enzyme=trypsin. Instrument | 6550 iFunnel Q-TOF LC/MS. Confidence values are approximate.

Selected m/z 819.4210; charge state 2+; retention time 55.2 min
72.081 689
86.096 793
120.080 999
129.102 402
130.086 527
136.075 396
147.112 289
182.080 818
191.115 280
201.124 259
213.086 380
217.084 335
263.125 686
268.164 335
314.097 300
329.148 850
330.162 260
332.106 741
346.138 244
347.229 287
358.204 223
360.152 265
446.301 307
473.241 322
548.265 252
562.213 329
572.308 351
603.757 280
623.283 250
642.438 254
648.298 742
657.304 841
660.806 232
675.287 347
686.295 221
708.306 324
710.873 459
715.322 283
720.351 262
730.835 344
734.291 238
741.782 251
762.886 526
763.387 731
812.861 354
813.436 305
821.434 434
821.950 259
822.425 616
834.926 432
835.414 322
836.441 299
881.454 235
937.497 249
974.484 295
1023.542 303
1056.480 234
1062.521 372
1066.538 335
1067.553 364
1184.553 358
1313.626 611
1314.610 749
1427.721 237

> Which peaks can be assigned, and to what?
72.081 immonium V | 86.096 immonium L/I | 120.080 immonium F | 129.102 y1-H2O | 130.086 y1-NH3 | 147.112 y1 | 347.229 y3 | 446.301 y4 | 473.241 b4 | 572.308 b5 | 762.886 y13^2 | 763.387 y13^2+i | 836.441 y7 | 937.497 y8 | 1066.538 y9 | 1427.721 y12

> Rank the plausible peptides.
#1 IPDFVETFNEVTVK [near certain, 99%]

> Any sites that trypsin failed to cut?
None.